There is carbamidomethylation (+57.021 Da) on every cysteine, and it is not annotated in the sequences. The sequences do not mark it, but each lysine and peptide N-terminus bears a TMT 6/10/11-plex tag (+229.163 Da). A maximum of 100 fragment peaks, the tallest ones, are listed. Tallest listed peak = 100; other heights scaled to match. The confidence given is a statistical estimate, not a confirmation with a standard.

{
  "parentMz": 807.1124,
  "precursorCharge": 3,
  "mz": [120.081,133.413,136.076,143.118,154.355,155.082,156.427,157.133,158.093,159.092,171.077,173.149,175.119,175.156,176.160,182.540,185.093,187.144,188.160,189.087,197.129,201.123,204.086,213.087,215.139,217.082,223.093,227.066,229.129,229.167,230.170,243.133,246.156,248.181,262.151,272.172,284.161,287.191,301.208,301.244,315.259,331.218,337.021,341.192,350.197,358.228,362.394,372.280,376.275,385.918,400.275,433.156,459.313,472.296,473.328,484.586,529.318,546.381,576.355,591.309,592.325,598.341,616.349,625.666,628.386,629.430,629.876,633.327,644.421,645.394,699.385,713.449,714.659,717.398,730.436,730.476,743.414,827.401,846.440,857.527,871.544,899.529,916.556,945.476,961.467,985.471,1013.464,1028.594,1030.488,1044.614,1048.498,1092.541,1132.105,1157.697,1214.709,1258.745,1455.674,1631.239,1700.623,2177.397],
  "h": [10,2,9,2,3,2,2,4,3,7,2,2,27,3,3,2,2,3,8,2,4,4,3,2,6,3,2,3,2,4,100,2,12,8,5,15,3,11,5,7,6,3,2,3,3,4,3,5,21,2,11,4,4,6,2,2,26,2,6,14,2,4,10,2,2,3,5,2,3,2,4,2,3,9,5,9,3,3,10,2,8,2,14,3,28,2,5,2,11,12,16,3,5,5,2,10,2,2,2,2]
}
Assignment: none found

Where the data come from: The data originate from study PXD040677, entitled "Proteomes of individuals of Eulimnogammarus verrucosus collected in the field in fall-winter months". Sample details: organism: Eulimnogammarus verrucosus; material: whole body; setting: lake littoral, field collected. Digestion: trypsin. Mass spectrometer used: Q Exactive HF. Fragments with a clear isotope pattern were recalculated as singly charged ions.